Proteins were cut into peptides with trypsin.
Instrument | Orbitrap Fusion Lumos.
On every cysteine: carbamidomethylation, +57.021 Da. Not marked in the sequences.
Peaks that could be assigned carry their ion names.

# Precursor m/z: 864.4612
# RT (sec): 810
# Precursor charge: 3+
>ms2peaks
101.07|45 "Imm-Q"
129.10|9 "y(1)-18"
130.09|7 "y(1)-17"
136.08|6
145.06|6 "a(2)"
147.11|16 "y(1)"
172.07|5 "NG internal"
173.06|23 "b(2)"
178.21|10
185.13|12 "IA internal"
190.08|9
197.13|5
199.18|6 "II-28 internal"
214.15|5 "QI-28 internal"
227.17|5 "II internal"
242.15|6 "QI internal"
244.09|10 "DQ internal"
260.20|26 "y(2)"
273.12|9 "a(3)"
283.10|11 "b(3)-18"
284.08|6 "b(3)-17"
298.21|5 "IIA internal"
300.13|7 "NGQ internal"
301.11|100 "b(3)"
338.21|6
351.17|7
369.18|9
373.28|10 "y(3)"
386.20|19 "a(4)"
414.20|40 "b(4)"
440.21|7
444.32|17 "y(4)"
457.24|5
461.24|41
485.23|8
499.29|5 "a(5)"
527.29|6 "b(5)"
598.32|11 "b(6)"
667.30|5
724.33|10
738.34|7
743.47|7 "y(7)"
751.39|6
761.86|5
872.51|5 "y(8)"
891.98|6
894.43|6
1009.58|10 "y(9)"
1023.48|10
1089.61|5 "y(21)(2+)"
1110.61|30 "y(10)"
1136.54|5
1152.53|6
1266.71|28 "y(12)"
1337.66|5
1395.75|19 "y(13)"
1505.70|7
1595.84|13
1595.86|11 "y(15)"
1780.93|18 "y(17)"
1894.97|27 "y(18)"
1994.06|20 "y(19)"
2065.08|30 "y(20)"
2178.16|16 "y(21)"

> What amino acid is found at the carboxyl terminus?
That is lysine (K).

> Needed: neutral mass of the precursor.
The expression (m/z − 1.00728) × 3 evaluates to 2590.362 Da.

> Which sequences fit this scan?
GDQIIAVNGQSLEGVTHEEAVAILK
Certainty: very high, 99%

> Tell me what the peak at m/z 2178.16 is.
Ion: y(21). m/z: 2178.16. Corresponds to the last 21 residues (IAVNGQSLEGVTHEEAVAILK), charge 1+.

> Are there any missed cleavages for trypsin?
There are none.

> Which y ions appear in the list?
y1, y2, y3, y4, y7, y8, y9, y10, y12, y13, y15, y17, y18, y19, y20 and y21.

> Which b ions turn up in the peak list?
b2, b3, b4, b5 and b6.